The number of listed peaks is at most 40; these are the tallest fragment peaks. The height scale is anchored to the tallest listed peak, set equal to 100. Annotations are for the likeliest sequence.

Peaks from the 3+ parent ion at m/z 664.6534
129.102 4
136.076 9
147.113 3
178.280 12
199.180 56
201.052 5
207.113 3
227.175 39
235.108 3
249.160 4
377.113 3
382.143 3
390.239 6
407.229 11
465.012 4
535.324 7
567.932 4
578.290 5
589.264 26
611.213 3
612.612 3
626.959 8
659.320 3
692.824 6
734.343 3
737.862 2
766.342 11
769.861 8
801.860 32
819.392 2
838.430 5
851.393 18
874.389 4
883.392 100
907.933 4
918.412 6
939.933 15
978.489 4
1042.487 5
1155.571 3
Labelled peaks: 883.39 [y15^2+] | 199.18 [a2] | 227.18 [b2] | 801.86 [y14^2+] | 589.26 [y15^3+] | 851.39 [y15-CH4SO^2+] | 939.93 [y16^2+] | 766.34 [y13^2+] | 407.23 [y3] | 136.08 [imm Y] | 626.96 [y16^3+] | 769.86 [y14-CH4SO^2+] | 535.32 [y4] | 390.24 [b3] | 692.82 [y12^2+] | 578.29 [y10^2+] | 1042.49 [y9] | 838.43 [y7] | 874.39 [y15-H2O^2+] | 129.10 [y1-H2O] | 978.49 [y9-CH4SO] | 907.93 [y16-CH4SO^2+] | 235.11 [YA internal] | 207.11 [YA-CO internal] | 147.11 [y1] | 1155.57 [y10] | 734.34 [y13-CH4SO^2+] | 377.11 [M(ox)ND internal] | 382.14 [YAM(ox) internal]
Best hit: ILYAM(ox)NDLGM(ox)TSDKPYK
Reliability: 0.99
Mods: oxidation on M5 and oxidation on M10
Calculated monoisotopic mass: 1990.9380 Da
Cleavages seen: 11 of 16
Protein match: DNA gyrase subunit A (gyrA, P05653)
Location: 49-65
Species: Bacillus subtilis

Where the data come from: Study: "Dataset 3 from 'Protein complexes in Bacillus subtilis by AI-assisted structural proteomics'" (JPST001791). In terms of species, the sample is from Bacillus subtilis subsp. subtilis str. 168. Cells crosslinked in suspension with DSSO, lysed; soluble proteome fractionated by protein SEC into pools; tryptic digestion; crosslinked peptides enriched by SCX and separated by peptide SEC; Orbitrap Fusion Lumos or Q Exactive HF LC-MS/MS. Conditions of this sample: strain: 168; material: cells, soluble proteome; treatment: in-cell crosslinking with DSSO; extract: crosslinked peptides enriched by cation exchange and size exclusion chromatography. Proteins were cut into peptides with trypsin. The instrument in this experiment was Orbitrap Fusion Lumos.